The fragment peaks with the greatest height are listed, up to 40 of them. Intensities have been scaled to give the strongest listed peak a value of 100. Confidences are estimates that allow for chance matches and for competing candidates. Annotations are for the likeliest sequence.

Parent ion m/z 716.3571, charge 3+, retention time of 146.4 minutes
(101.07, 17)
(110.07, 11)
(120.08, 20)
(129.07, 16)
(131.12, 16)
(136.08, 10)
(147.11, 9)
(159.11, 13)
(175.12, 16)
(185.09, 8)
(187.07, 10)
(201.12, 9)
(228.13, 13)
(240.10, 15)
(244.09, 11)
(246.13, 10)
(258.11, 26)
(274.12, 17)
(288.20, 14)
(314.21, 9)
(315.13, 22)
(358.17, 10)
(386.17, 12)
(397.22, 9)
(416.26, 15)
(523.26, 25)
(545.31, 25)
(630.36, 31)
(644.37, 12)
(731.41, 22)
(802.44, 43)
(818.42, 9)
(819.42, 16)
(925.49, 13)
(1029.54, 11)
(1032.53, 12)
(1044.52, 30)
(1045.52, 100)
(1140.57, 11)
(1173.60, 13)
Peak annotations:
101.07 Q immonium
175.12 y1
228.13 b2
630.36 y6
731.41 y7
802.44 y8
Proposed sequence: VQC(cam)MLQDVGSNIATPLSSAR (probable, 90%)
Monoisotopic mass: 2146.0511 Da
Precursor mass error: -0.7 ppm
Protein match: Metabolism of cobalamin associated B (MMAB, A0A8V0ZLS8)
Protein positions: 104-123
Neutral mass: 2146.049 Da
Order taken from the database: V1-Q2, C3-I12, P15-A19

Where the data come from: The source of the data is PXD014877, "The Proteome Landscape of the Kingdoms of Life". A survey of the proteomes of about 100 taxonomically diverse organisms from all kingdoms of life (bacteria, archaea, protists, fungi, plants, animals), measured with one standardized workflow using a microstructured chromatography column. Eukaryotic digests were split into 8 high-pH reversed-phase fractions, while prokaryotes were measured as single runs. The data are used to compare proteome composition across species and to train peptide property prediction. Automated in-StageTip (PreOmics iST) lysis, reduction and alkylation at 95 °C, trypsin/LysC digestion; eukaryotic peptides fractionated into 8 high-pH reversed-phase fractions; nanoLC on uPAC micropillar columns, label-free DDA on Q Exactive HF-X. Cleavage enzyme: trypsin. For these spectra the fragmentation method was HCD.